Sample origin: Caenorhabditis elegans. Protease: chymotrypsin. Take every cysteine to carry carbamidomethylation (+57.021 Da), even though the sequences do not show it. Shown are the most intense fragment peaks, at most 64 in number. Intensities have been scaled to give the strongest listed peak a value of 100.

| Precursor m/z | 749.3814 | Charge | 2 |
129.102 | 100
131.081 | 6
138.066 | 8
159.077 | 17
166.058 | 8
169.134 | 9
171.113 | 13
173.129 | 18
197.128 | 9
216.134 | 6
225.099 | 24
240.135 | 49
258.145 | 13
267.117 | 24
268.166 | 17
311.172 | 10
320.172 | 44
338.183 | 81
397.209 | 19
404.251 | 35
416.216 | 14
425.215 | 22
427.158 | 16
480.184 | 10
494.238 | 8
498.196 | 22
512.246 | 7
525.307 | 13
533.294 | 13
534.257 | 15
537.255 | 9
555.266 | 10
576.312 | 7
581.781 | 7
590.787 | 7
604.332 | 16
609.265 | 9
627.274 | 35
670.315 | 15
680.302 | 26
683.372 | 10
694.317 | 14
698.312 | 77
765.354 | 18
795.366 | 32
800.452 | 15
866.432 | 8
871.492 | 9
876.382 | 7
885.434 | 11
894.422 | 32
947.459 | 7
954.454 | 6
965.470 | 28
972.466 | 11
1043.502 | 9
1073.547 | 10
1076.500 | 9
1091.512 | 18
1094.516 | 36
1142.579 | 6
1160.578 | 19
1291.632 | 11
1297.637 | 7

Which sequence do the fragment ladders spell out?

Precursor at m/z 749.3814 and 2+, hence neutral mass 1496.748 Da.

y ions: C-terminus first, starting mass water plus a proton (19.018):
y 404.251: +385.233 = a gap, not read here
y 533.294: +129.043 = E
y 604.332: +71.038 = A
y 800.452: +196.120 = tentatively P + V, order unknown
y 871.492: +71.040 = A
y 1073.547: +202.055 = tentatively D + S, order unknown
y 1160.578: +87.031 = S
y 1297.637: +137.059 = H
MH+ exceeds the last y ion by 200.12, corresponding to tentatively L/I + S, or T + V, order unknown

The b-ion series, read from the N-terminus, with a start of 1.007 (one proton):
b 338.183: +337.176 = a gap, not read here
b 425.215: +87.032 = S
b 512.246: +87.031 = S
b 627.274: +115.028 = D
b 698.312: +71.038 = A
b 795.366: +97.054 = P
b 965.470: +170.104 = tentatively A + V, or G + L/I, order unknown
b 1094.516: +129.046 = E
From the last b ion to the whole peptide (MH+ - H2O): 385.23 = a gap, not read here

From b 795.366, y 604.332 and the neutral mass: 99.06 = V

Together the steps give (200.12 Da)HSSDAPVAE(385.233 Da), with each open stretch written as its mass.

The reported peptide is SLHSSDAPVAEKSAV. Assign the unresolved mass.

SL weighs 200.116, for the gap of 200.12.
KSAV weighs 385.233, for the gap of 385.233.
Its calculated mass is 1496.747 Da, and the precursor gives 1496.748.

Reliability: 99%
Interpreted peaks:
ion	m/z
y4	404.25
y5 +E	533.29
y6 +A	604.33
y8 +PV	800.45
y9 +A	871.49
y11 +SD	1073.55
y12 +S	1160.58
y13 +H	1297.64
b3 +SLH	338.18
b4 +S	425.22
b5 +S	512.25
b6 +D	627.27
b7 +A	698.31
b8 +P	795.37
b10 +VA	965.47
b11 +E	1094.52
y2-H2O	171.11
y3-H2O	258.15
y12-H2O	1142.58
b3-H2O	320.17
b5-H2O	494.24
b6-H2O	609.27
b7-H2O	680.30
b10-H2O	947.46
b11-H2O	1076.50
b13-H2O	1291.63
a2	173.13
a7	670.32
internal SA-CO	131.08
internal SA	159.08
internal PV-CO	169.13
internal PV	197.13
internal KS	216.13
internal HS	225.10
internal APV	268.17
internal PVAE	397.21
internal AEKS	416.22
internal HSSD	427.16
internal PVAEK	525.31